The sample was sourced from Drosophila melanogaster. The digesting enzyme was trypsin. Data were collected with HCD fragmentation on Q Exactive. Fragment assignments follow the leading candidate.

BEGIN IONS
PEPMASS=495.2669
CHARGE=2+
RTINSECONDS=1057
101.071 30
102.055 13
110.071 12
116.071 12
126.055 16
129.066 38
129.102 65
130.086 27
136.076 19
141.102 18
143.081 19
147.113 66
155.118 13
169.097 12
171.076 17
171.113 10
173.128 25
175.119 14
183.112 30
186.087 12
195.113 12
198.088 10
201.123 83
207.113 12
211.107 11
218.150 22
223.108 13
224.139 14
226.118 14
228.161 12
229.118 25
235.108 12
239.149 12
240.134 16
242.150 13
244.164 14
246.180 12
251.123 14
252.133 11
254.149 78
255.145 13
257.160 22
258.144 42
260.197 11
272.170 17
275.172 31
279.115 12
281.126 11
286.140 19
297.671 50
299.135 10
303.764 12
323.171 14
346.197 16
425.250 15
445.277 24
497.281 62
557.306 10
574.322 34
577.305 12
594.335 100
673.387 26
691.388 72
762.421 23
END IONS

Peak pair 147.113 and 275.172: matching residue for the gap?
The gap amounts to 128.059; the matching residue is glutamine (Q) at residue mass 128.059.

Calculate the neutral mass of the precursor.
988.519 Da; that is (m/z − 1.00728) times 2.

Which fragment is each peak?
147.113: y1 | 275.172: y2 | 445.277: y4 | 574.322: y5 | 673.387: y6 | 129.066: b2 | 129.102: y1-H2O | 130.086: y1-NH3 | 257.160: y2-H2O | 258.144: y2-NH3 | 198.088: b3-H2O | 299.135: b4-H2O | 101.071: a2 | 286.140: int(VEG) | 102.055: imm. E

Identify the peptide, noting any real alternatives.
AGSTVEGIQK (99%)

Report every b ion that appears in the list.
b2.

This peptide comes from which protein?
FI23938p1 (CG9149-RA, T1W0I3), residues 254 to 263 (other genes whose proteins hold it: 1).

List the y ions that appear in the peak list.
y1, y2, y4, y5 and y6.

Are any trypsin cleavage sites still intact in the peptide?
No site was missed.